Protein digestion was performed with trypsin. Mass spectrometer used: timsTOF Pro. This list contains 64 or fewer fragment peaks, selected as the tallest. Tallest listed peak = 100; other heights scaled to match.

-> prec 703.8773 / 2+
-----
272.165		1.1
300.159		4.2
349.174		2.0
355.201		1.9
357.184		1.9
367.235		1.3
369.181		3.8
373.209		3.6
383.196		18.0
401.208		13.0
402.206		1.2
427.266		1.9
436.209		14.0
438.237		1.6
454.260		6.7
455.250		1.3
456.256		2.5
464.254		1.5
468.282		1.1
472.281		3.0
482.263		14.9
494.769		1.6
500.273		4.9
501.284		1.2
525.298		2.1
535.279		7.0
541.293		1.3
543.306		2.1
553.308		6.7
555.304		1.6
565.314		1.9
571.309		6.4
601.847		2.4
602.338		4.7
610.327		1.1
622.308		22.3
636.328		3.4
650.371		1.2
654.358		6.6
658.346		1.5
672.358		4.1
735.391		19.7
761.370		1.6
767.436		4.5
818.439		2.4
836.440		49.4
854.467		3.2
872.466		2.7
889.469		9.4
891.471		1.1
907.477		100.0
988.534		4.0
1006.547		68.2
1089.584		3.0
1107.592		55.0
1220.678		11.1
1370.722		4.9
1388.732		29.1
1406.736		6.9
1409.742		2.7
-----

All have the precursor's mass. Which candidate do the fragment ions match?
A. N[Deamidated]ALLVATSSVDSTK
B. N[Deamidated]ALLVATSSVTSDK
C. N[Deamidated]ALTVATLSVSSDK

Candidate C: N[Deamidated]ALTVATLSVSSDK. Ion types: b and y; matched: 4 for A, 5 for B and 16 for C.

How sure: very strong
Peak identities: 349.174 is y3+ | 436.209 is y4+ | 535.279 is y5+ | 622.308 is y6+ | 735.391 is y7+ | 836.440 is y8+ | 907.477 is y9+ | 1006.547 is y10+ | 1107.592 is y11+ | 1220.678 is y12+ | 300.159 is b3+ | 401.208 is b4+ | 500.273 is b5+ | 571.309 is b6+ | 672.358 is b7+ | 872.466 is b9+ | 818.439 is y8-H2O+ | 889.469 is y9-H2O+ | 988.534 is y10-H2O+ | 494.769 is y10-H2O++ | 1089.584 is y11-H2O+ | 602.338 is y12-NH3++ | 383.196 is b4-H2O+ | 482.263 is b5-H2O+ | 553.308 is b6-H2O+ | 767.436 is b8-H2O+ | 854.467 is b9-H2O+ | 272.165 is a3+ | 373.209 is a4+ | 472.281 is a5+ | 1406.736 is parent+